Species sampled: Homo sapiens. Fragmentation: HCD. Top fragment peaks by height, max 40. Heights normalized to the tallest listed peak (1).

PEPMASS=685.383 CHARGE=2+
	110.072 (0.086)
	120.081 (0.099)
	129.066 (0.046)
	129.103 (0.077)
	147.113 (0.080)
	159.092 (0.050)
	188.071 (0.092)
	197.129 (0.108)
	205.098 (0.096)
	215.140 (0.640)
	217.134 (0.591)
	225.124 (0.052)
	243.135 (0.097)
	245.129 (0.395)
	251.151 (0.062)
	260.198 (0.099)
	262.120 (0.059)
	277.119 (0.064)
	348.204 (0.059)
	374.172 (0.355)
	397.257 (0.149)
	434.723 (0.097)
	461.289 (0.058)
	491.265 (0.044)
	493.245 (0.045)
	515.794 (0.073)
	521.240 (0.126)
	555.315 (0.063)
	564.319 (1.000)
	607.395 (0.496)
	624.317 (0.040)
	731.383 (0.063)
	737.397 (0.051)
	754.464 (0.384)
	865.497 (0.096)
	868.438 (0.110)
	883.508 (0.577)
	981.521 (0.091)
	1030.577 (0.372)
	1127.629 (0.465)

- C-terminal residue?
  It is lysine (K).

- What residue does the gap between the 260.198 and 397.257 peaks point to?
  A residue mass of 137.059, that of histidine (H), matches the observed gap of 137.059.

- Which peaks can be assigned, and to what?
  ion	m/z
y(1)	147.113
y(2)	260.198
y(3)	397.257
y(5)	607.395
y(6)	754.464
y(7)	883.508
y(8)	1030.577
y(8)^2+	515.794
y(9)	1127.629
y(9)^2+	564.319
b(2)	243.135
y(1)-H2O	129.103
y(7)-H2O	865.497
y(9)-H2O^2+	555.315
b(2)-H2O	225.124
a(2)	215.140
int. PF-CO	217.134
int. PF	245.129
int. LH	251.151
int. FE	277.119
int. PLH	348.204
int. PFE	374.172
int. PLHL	461.289
int. PFEF	521.240
int. PFEFPL	731.383
H immonium	110.072
F immonium	120.081

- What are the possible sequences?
  1. EIPFEFPLHLK (almost certain)

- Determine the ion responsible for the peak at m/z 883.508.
  m/z 883.508: y(7), the last 7 residues (EFPLHLK), charge 1+.

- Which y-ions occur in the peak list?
  y1, y2, y3, y5, y6, y7, y8 and y9.

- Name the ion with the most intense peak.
  Peak at m/z 564.319, assigned y(9)^2+: the last 9 residues (PFEFPLHLK), charge 2+.